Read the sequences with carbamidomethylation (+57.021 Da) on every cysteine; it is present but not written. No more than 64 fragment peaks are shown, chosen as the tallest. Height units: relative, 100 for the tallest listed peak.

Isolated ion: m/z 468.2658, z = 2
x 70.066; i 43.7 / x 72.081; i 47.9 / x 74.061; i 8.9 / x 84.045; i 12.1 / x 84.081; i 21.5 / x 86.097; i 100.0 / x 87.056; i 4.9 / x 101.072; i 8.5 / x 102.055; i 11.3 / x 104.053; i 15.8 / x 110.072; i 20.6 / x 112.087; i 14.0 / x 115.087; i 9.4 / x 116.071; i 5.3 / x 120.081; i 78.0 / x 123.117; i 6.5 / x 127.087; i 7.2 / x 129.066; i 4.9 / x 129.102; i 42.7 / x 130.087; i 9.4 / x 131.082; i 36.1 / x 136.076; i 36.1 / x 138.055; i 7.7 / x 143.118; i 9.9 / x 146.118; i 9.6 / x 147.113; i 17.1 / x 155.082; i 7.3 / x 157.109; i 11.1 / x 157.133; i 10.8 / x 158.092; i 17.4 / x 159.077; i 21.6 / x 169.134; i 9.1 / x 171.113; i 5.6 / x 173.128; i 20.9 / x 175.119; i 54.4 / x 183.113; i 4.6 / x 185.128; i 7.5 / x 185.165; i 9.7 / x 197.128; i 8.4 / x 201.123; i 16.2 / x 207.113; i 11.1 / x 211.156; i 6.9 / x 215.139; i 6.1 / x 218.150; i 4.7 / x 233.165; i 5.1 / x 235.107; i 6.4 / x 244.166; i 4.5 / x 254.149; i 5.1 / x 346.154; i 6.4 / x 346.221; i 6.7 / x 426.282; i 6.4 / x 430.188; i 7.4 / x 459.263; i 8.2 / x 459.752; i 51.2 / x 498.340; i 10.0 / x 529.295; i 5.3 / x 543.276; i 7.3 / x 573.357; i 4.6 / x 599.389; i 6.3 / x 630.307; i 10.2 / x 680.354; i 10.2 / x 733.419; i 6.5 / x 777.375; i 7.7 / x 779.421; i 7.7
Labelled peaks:
imm V 72.081
imm L/I 86.097
imm M 104.053
imm R-NH3 112.087
imm F 120.081
int(GI-CO) 143.118
y1-H2O 157.109
y1-NH3 158.092
int(GI) 171.113
y1 175.119
y3-NH3 346.154
b4 426.282
p-H2O 2+ 459.263
p-NH3 2+ 459.752
b5 573.357
y6 680.354
y7 779.421
Proposed sequence: RVGIFGMR
ID confidence: near certain, 99%
Calculated monoisotopic mass: 934.5171 Da
Explained intensity: 45%
Bond coverage: 5 of 7
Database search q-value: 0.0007
Taxon: Ectocarpus siliculosus
Precursor neutral mass: 934.517 Da

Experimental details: The specimen is from Ectocarpus siliculosus. The sample: strain: Ec32; material: histones from isolated nuclei; extract: acid-extracted histones, SDS-PAGE gel band, protease digest. Digestion enzyme: trypsin. Which instrument and fragmentation? Q Exactive HF-X and HCD.